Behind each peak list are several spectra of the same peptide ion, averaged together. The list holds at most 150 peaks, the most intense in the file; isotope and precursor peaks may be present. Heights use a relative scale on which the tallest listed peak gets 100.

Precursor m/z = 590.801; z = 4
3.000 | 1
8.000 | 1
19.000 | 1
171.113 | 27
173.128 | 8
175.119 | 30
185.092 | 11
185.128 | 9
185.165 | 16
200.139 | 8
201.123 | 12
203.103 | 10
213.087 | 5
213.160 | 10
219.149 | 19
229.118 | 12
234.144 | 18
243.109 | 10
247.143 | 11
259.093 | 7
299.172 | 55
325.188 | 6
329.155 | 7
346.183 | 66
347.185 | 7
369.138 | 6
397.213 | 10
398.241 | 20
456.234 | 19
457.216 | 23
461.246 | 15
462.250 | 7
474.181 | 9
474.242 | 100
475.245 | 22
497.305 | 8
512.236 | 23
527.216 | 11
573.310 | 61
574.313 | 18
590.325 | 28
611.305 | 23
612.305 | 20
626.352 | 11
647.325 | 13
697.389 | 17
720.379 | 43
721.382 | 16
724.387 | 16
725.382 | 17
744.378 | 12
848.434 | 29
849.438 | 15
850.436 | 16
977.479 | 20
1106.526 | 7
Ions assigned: y1 +R at 175.12, y3 +GN at 346.18, y4 +Q at 474.24, y5 +V at 573.31, y6 +F at 720.38, y8 +GA at 848.43, y9 +E at 977.48, y10 +E at 1106.53, b2 +GI at 171.11, b3 +Q at 299.17, b4 +V at 398.24, b5 +V at 497.31, b6 +E at 626.35, b7 +A at 697.39, y3-NH3 at 329.16, y4-H2O at 456.23, y4-NH3 at 457.22, int TT-H2O at 185.09, int AI at 185.13, int VE-CO at 201.12, int TT at 203.10, int FV-CO at 219.15, int VE at 229.12, int NGA at 243.11, int FV at 247.14, int EE at 259.09, y3 M+1 at 347.19, y4 M+1 at 475.25, y5 M+1 at 574.31, y6 M+1 at 721.38, y8 M+1 at 849.44, y8 M+2 at 850.44
Best candidate: GIQVVEAINGATTEEGAFVQGNR
Assignment confidence: 99%
PTMs: none
Formula: C100H162N30O36
Theoretical neutral mass: 2359.1768 Da
Bonds covered: 14 of 22
From protein: Antigen 43 (flu, P39180)
Protein positions: 658-680
Species: Escherichia coli

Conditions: Species of origin: Escherichia coli. The experiment used HCD for fragmentation.